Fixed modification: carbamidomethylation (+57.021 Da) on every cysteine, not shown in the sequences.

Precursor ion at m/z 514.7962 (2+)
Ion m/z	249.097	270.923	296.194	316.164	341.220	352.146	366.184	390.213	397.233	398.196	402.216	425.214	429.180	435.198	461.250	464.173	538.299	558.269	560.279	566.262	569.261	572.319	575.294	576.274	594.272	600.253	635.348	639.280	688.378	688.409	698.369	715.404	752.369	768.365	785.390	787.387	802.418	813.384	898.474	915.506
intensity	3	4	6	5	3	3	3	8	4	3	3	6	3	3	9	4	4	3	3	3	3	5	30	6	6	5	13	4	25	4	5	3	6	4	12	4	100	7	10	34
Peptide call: ILNLNAGWK (prob. 99%)
Mods: none
Elemental formula: C48H77N13O12
Calculated mass: 1027.5815 Da
Error: -3.5 ppm
Intensity explained: 65%
Backbone bonds with an ion: 6 of 8
Cleavage: one end was not made by the enzyme
Stretches of unproven order: G7-K9
Ions assigned:
ion	m/z
y2-17	316.164
b3	341.220
y3	390.213
y4	461.250
y5-17	558.269
y5	575.294
y6	688.378
y7-17	785.390
y7	802.418
y8-17	898.474
y8	915.506

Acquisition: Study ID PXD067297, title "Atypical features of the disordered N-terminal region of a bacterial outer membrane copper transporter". The biological material was derived from Caulobacter vibrioides NA1000. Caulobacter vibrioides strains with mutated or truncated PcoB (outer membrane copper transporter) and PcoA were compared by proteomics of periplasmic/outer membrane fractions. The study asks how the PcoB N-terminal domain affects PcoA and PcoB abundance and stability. Sample details: strain: NA1000; medium: PYE. The enzyme used for digestion was trypsin. Instrument used: timsTOF Pro.